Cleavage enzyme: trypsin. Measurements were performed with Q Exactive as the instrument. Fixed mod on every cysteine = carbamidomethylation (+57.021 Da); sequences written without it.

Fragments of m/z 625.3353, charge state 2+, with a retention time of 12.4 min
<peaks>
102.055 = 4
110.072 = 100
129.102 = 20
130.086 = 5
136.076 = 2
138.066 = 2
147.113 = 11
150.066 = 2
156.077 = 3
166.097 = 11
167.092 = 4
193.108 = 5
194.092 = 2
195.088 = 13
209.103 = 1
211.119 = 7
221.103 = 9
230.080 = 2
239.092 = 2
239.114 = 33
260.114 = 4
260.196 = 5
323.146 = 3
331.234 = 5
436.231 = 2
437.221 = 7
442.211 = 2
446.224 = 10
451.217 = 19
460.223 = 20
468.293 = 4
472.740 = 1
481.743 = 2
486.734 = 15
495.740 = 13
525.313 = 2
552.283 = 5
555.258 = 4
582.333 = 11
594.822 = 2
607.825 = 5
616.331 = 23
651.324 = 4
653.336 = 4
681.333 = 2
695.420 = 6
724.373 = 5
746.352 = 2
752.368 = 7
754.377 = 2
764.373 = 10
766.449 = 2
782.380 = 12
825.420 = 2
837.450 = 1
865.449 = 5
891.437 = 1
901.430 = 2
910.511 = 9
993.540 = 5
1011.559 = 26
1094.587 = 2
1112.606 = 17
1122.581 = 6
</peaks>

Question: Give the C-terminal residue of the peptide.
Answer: Lysine [K].

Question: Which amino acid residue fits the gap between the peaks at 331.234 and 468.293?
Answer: The two peaks differ by 137.059; this matches histidine (H), residue mass 137.059.

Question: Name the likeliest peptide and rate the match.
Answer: HTTGSALGGHAIK
Reliability: very strong

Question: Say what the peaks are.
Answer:
immonium H: 110.072
y1-H2O+: 129.102
y1-NH3+: 130.086
y1+: 147.113
int(GH-CO): 167.092
int(GH): 195.088
int(HA): 209.103
a2+: 211.119
b2-H2O+: 221.103
b2+: 239.114
y2+: 260.196
int(GGHA): 323.146
y3+: 331.234
b10-H2O++: 451.217
b10++: 460.223
y4+: 468.293
b11-H2O++: 486.734
b11++: 495.740
y5+: 525.313
b12++: 552.283
b6+: 555.258
y6+: 582.333
prec-H2O++: 616.331
y7+: 695.420
b9-H2O+: 764.373
b9+: 782.380
b10-H2O+: 901.430
y10+: 910.511
y11-H2O+: 993.540
y11+: 1011.559
y12-H2O+: 1094.587
y12+: 1112.606

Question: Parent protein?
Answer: Cathepsin B-like cysteine proteinase (MEDL_62727, A0A8S3UY23), residues 242 to 254.